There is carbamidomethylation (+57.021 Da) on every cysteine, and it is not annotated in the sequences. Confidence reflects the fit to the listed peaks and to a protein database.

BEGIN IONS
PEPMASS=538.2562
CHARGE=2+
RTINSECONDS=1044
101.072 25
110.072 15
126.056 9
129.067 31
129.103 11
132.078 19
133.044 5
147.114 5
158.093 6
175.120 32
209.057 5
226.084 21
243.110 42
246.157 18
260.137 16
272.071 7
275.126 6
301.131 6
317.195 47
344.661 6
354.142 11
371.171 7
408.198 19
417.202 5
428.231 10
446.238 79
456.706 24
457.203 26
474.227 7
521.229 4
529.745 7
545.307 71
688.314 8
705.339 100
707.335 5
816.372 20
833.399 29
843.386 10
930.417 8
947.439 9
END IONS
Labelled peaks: 175.12 (y1 +R), 246.16 (y2 +A), 317.20 (y3 +A), 446.24 (y4 +Q[Deamidated]), 545.31 (y5 +V), 705.34 (y6 +C), 833.40 (y7 +Q), 417.20 (y7 2+), 947.44 (y8 +N), 474.23 (y8 2+), 129.07 (b2 +GA), 243.11 (b3 +N), 371.17 (b4 +Q), 158.09 (y1-NH3), 428.23 (y4-H2O), 688.31 (y6-NH3), 344.66 (y6-NH3 2+), 816.37 (y7-NH3), 930.42 (y8-NH3), 226.08 (b3-NH3), 354.14 (b4-NH3), 101.07 (a2), 529.75 (precursor-NH3 2+), 133.04 (C(cam) immonium)
Top hit: GANQCVQ[Deamidated]AAR 99%
PTMs: deamidation on Q7
Mass error: +9.5 ppm
Explained intensity: 76%
Taxon: Homo sapiens

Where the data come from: The sample derives from Homo sapiens. Conditions of this sample: method: Q Exactive, LC-MS/MS. Digestion: trypsin. The fragmentation method was HCD.